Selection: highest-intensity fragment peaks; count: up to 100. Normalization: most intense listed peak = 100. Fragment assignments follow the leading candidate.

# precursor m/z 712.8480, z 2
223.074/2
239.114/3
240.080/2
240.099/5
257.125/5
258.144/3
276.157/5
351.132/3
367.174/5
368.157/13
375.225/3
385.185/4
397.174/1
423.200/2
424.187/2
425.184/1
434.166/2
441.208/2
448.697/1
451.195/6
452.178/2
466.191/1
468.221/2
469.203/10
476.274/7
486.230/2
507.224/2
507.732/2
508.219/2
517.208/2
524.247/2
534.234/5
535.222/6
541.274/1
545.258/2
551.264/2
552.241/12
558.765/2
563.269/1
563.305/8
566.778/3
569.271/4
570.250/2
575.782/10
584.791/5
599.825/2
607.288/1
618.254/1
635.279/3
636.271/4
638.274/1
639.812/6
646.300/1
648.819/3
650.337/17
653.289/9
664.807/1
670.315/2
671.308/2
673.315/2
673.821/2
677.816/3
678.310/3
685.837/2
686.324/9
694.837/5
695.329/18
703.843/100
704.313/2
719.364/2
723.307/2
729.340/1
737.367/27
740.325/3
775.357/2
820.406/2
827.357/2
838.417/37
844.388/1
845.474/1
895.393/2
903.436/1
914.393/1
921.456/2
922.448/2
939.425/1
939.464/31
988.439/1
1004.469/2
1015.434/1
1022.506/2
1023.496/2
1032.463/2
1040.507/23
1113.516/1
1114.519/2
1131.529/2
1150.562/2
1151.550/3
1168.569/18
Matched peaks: {"y2 +EK": 276.157, "y3 +V": 375.225, "y4 +T": 476.274, "y5 +S": 563.305, "y6 +S": 650.337, "y7 +S": 737.367, "y8 +T": 838.417, "y9 +T": 939.464, "y10 +T": 1040.507, "y11 +Q": 1168.569, "y11++": 584.791, "y12++ +Q": 648.819, "b2 +QQ": 257.125, "b3 +Q": 385.185, "b4 +T": 486.230, "b7 +TTS": 775.357, "y2-H2O": 258.144, "y7-H2O": 719.364, "y8-H2O": 820.406, "y9-H2O": 921.456, "y9-NH3": 922.448, "y10-H2O": 1022.506, "y10-NH3": 1023.496, "y11-H2O": 1150.562, "y11-NH3": 1151.550, "y11-H2O++": 575.782, "y12-H2O++": 639.812, "b2-H2O": 239.114, "b2-NH3": 240.099, "b3-H2O": 367.174, "b3-NH3": 368.157, "b4-H2O": 468.221, "b4-NH3": 469.203, "b5-H2O": 569.271, "b5-NH3": 570.250, "b6-H2O": 670.315, "b6-NH3": 671.308, "b8-H2O": 844.388, "b10-H2O": 1032.463, "b11-H2O": 1131.529, "parent-H2O++": 703.843}
Putative IDs: {"QQQTTTSSSTVEK": "99%"}
Monoisotopic mass: 1423.6791 Da; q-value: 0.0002

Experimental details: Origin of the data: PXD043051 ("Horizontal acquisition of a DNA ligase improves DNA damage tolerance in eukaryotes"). Derived from Adineta vaga. Experimental condition: material: whole animal soluble protein extract. Proteins were cut into peptides with trypsin. Note that the instrument was timsTOF Pro.